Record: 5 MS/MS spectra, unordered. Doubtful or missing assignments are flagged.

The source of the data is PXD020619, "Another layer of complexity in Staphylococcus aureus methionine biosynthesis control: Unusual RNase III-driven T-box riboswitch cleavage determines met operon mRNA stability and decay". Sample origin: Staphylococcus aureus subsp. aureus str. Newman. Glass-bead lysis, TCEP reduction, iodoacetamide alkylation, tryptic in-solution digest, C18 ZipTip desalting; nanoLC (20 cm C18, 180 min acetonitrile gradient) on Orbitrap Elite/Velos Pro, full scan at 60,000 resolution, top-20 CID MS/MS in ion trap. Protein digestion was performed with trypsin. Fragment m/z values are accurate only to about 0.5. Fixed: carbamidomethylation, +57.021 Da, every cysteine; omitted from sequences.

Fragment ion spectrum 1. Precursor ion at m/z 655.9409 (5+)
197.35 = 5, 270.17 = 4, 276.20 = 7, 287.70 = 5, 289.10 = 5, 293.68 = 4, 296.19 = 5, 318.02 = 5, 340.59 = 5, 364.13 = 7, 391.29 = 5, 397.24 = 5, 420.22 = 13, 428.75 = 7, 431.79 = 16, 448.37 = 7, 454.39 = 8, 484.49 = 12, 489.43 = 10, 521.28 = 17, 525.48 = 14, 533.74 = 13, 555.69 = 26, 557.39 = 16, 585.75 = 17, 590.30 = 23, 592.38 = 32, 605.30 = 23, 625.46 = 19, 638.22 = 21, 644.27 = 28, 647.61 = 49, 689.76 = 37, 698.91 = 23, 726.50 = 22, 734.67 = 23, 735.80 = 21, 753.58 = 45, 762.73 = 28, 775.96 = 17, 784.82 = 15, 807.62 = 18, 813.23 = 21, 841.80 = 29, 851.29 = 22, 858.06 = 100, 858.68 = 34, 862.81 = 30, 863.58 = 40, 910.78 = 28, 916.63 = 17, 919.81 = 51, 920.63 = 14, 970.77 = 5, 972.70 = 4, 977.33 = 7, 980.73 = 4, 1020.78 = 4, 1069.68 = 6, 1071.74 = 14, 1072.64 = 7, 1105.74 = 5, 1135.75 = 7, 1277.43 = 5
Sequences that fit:
1) HIYAQIIDDNKGVTLAQASSKDSDIATTATK (prob. 0.90)
PTMs: none; Protein match: Large ribosomal subunit protein uL18 (rplR, A6QJ76); Residues the ladder does not order: H1-I6, N10-V13, T14-L15, Q17-D22, S23-D24, T28-K31
Assigned peaks: 420.22 [y(4)], 454.39 [y(9)^2], 521.28 [y(5)], 592.38 [y(6)], 726.50 [b(6)], 734.67 [b(13)^2], 753.58 [y(15)-H2O^2], 762.73 [y(15)^2], 813.23 [y(24)^3], 841.80 [b(15)^2], 858.06 [b(24)^3], 1069.68 [b(9)]

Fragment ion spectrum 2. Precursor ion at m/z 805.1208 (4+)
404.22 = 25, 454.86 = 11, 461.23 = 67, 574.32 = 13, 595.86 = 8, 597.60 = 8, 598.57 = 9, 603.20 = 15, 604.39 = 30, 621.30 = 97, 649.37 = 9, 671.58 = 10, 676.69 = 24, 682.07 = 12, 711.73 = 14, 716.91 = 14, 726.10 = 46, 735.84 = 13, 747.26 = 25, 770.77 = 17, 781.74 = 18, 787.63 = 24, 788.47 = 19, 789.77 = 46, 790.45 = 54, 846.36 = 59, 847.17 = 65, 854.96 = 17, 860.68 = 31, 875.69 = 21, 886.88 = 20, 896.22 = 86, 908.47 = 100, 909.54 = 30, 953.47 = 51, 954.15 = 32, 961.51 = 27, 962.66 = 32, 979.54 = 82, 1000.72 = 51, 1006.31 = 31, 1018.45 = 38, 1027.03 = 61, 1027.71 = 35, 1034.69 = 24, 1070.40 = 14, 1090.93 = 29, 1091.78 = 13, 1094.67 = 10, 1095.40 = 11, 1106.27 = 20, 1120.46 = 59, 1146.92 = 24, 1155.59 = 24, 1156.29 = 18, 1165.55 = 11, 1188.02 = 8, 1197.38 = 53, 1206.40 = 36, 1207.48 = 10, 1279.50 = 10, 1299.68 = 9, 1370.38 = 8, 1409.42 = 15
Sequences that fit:
1) VTDADFDSKVESGVQLVDFWATWCGPCK (prob. 0.99)
PTMs: only the fixed ones; Protein match: Thioredoxin (trxA, P0A0K6); Residues the ladder does not order: V1-F6, D7-E11, G13-V14, Q15-L16, W20-A21, G25-K28
Assigned peaks: 404.22 [y(3) or y(6)^2], 454.86 [y(7)^2], 461.23 [y(4)], 604.39 [b(11)^2], 621.30 [y(5)], 649.37 [b(6)], 716.91 [b(14)-H2O^2], 726.10 [b(14)^2], 789.77 [b(15)^2 or y(20)^3], 846.36 [b(16)^2], 896.22 [b(17)^2], 908.47 [y(7)], 909.54 [y(7) M+1], 953.47 [b(18)^2], 961.51 [b(9)-H2O or y(8)-H2O], 962.66 [y(16)^2], 979.54 [y(8) or b(9)], 1006.31 [y(17)^2], 1027.03 [b(19)^2], 1120.46 [y(19)^2 or b(20)^2], 1155.59 [b(21)^2], 1165.55 [y(9)], 1206.40 [b(22)^2], 1370.38 [b(24)-H2O^2]

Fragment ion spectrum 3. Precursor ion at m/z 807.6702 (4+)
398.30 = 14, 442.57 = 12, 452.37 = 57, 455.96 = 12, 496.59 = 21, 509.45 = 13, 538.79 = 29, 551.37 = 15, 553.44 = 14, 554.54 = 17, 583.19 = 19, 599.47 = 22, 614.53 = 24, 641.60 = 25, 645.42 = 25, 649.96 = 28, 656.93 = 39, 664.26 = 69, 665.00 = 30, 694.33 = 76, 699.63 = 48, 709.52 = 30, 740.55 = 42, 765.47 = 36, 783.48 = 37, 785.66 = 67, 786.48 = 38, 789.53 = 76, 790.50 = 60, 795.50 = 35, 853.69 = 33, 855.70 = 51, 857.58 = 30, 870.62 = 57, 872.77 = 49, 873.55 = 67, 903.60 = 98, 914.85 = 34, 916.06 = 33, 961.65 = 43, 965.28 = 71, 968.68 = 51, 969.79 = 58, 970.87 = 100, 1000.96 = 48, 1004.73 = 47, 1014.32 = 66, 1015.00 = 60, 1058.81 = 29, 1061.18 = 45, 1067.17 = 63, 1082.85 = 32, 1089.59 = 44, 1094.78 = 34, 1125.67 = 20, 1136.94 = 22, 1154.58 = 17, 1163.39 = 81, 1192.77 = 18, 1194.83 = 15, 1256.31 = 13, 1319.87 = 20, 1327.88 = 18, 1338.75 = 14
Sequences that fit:
1) NLATGEKVEVGEAVGTIAAQSIGEPGTQLTMR (prob. 0.90)
PTMs: none; Residues the ladder does not order: N1-E12, G15-A18, S21-I22, G23-E24, P25-R32
Assigned peaks: 614.53 [b(12)^2], 645.42 [y(12)^2], 649.96 [b(13)^2], 699.63 [b(14)^2], 709.52 [y(13)^2], 870.62 [b(18)^2], 903.60 [y(8)], 1000.96 [y(20)^2 or y(30)^3], 1089.59 [y(10)], 1154.58 [b(24)-NH3^2 or b(24)-H2O^2], 1163.39 [b(24)^2]

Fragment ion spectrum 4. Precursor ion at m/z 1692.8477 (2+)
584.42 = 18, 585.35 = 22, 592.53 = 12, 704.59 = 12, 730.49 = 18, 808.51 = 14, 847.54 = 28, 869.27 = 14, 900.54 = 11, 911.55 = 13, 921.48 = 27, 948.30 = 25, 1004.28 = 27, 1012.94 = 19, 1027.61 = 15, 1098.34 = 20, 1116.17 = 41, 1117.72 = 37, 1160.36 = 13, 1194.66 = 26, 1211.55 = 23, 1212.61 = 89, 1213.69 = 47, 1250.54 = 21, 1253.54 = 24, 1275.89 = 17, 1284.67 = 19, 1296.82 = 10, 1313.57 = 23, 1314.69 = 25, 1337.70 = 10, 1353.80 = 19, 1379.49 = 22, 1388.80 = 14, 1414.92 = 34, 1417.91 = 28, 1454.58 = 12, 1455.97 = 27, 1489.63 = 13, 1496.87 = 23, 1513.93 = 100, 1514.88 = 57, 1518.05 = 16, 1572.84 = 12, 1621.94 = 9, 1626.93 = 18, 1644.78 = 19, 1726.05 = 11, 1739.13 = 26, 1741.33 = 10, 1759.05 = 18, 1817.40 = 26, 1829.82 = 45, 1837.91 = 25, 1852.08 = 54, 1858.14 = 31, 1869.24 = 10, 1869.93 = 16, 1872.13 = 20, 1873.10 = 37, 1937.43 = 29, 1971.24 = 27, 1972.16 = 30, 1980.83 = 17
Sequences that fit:
1) FGSGWAWLVVNNGQLEIVTTPNQDNPLTEGK (prob. 0.50)
2) FGSGWAWLVVNNGQLEIVTTPNQDNPITEGK (prob. 0.40)
Assigned peaks (first sequence): 1027.61 [y(19)^2], 1194.66 [y(11)-H2O], 1212.61 [y(11)], 1213.69 [y(11) M+1], 1296.82 [y(12)-NH3], 1313.57 [y(12) or b(12)-H2O], 1314.69 [b(12)-NH3], 1388.80 [b(13)], 1414.92 [y(13)], 1496.87 [y(14)-NH3], 1513.93 [y(14)], 1514.88 [y(14) M+1], 1626.93 [y(15)], 1759.05 [b(16)], 1852.08 [y(17)-NH3], 1869.24 [y(17)], 1872.13 [b(17)], 1971.24 [b(18)], 1972.16 [b(18) M+1]

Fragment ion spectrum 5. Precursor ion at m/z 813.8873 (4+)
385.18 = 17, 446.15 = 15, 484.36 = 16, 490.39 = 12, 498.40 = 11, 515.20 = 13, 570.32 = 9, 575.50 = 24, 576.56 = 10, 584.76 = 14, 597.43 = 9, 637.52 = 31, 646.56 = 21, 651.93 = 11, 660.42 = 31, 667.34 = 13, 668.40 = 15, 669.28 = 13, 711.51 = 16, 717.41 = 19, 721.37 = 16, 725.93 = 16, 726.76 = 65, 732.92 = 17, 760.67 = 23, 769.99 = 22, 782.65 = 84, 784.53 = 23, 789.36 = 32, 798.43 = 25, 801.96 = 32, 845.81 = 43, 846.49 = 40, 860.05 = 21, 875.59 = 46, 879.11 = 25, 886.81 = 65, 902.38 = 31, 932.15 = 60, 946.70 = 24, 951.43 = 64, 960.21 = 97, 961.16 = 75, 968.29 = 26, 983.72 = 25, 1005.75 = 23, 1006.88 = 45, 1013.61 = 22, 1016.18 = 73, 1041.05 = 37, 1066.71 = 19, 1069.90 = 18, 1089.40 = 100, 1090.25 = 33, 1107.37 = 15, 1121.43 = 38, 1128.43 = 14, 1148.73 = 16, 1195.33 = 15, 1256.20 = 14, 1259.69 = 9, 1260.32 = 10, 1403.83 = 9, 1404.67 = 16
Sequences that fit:
1) AFNEDDETKAVVMIGEIGGTAEEEAAEWIK (prob. 0.90)
PTMs: none; Protein match: Succinate--CoA ligase [ADP-forming] subunit alpha (sucD, P66866); Residues the ladder does not order: A1-A10, G15-E16, G19-E23, W28-K30
Assigned peaks: 446.15 [y(3)], 575.50 [y(4)], 576.56 [y(4) M+1], 646.56 [y(5)], 660.42 [b(12)^2], 667.34 [y(12)^2], 717.41 [y(6)], 725.93 [b(13)^2], 782.65 [b(14)^2], 801.96 [b(15)-H2O^2], 845.81 [y(16)^2], 846.49 [y(7)], 875.59 [b(16)^2], 902.38 [y(17)^2], 932.15 [b(17)^2], 960.21 [b(18)^2], 1066.71 [y(20)^2], 1121.43 [b(10)], 1259.69 [b(24)-H2O^2 or y(11)-NH3]